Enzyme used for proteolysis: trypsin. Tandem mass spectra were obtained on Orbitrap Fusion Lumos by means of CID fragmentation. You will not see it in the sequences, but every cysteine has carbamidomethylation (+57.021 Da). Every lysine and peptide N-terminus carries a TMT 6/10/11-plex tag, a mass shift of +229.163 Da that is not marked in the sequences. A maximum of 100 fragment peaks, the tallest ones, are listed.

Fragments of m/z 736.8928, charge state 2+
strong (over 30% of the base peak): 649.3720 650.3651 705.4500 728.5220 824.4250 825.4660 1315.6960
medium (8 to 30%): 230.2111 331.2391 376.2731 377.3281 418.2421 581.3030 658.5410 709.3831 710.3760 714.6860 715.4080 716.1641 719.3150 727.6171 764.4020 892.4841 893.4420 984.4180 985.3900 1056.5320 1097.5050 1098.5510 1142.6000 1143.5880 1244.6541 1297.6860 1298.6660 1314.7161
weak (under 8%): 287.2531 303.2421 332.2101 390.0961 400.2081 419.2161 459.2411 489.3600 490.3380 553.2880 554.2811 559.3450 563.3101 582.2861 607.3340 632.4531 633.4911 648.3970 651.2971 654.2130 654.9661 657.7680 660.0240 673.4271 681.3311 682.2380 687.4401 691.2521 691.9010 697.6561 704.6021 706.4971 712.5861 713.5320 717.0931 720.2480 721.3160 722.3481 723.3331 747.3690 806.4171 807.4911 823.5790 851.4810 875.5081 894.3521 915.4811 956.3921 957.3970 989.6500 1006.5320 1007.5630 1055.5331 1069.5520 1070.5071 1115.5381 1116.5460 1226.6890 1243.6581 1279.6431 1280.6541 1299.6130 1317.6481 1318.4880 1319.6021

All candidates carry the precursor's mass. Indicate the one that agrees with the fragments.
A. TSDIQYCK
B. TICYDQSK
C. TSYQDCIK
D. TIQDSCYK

Which one? C, TSYQDCIK. Count of matched b and y ions: 5 for A, 3 for B, 13 for C and 3 for D.

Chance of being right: 99%
Ion assignments: y1 at 376.2731; b2 at 418.2421; y2 at 489.3600; b3-H2O at 563.3101; b3 at 581.3030; y3 at 649.3720; y3 isotope at 650.3651; b4 at 709.3831; b4 isotope at 710.3760; y4-NH3 at 747.3690; y4 at 764.4020; b5-H2O at 806.4171; b5 at 824.4250; y5 at 892.4841; b6 at 984.4180; y6 at 1055.5331; b7 at 1097.5050; y7 at 1142.6000